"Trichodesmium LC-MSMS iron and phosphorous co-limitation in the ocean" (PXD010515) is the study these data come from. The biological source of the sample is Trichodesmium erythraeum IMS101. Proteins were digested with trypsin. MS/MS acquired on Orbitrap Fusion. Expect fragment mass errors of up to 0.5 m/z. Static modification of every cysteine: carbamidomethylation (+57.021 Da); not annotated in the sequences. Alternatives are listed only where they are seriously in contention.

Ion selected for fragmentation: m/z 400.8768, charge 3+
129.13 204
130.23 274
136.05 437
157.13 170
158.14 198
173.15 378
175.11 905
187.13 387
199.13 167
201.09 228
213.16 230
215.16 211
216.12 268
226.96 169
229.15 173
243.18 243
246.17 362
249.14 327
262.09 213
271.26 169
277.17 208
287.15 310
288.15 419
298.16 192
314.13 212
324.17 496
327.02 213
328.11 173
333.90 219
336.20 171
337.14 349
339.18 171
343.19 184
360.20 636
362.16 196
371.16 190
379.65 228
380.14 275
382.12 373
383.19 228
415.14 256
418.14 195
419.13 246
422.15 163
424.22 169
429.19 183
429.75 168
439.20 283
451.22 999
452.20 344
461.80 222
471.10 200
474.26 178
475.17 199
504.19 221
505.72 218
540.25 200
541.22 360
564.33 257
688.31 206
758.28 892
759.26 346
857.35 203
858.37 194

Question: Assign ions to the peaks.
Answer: y1 +R = 175.11, y2 +L = 288.15, y3 +Y = 451.22, y4 +I = 564.33, y6++ +TP = 382.12, b2 +WH = 324.17, b4 +DT = 540.25, y1-H2O = 157.13, b3 or y7++ = 439.20, imm Y = 136.05, y3 M+1 = 452.20

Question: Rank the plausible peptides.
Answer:
- WHDTPIYLR	very high

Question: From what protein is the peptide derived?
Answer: 5-oxoprolinase (ATP-hydrolyzing) (Tery_1019, Q117C9), residues 668 to 676.